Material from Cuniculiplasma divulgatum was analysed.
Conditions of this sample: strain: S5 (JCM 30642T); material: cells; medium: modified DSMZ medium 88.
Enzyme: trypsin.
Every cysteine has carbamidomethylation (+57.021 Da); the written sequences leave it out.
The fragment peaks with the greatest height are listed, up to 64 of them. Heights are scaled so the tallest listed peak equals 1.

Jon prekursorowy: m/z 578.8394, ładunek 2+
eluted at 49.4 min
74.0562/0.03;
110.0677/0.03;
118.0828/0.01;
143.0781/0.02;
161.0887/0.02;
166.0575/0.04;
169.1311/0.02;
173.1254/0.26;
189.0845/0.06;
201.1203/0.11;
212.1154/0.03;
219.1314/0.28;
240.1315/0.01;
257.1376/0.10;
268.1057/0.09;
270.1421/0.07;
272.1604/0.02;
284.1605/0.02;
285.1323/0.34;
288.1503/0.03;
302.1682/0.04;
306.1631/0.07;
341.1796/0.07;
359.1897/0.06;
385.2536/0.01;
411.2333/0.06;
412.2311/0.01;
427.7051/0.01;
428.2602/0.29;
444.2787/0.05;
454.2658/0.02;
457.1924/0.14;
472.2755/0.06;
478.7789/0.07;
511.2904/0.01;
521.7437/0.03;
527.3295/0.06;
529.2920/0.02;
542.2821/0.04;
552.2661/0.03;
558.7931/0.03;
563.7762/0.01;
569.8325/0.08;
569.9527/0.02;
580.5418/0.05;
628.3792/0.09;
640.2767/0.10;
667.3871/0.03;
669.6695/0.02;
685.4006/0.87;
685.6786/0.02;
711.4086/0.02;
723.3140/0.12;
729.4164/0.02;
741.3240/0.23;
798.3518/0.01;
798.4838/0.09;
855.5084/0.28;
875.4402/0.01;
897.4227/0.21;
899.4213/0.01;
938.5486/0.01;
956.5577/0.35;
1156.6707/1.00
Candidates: {"SITGIGTVPVGR": "very strong"}
PTMs: none | Molecular formula: C50H89N15O16 | Theoretical neutral mass: 1155.6612 Da | Error: +2.7 ppm | Matched intensity: 63% | Species: Cuniculiplasma divulgatum | Peptide ends: one end was not made by the enzyme
Matched peaks: 1156.6707 is parent, 685.4006 is y7, 956.5577 is y10, 428.2602 is y4, 855.5084 is y9, 173.1254 is a2, 201.1203 is b2, 628.3792 is y6, 798.4838 is y8, 569.8325 is parent-H2O²⁺, 341.1796 is b4-H2O, 478.7789 is y10²⁺, 411.2333 is y4-NH3, 472.2755 is b5, 359.1897 is b4, 527.3295 is y5, 444.2787 is a5, 302.1682 is b3, 667.3871 is y7-H2O, 454.2658 is b5-H2O, 729.4164 is b8, 272.1604 is internal-ITG, 284.1605 is b3-H2O, 711.4086 is b8-H2O, 529.2920 is b6, 511.2904 is b6-H2O, 938.5486 is y10-H2O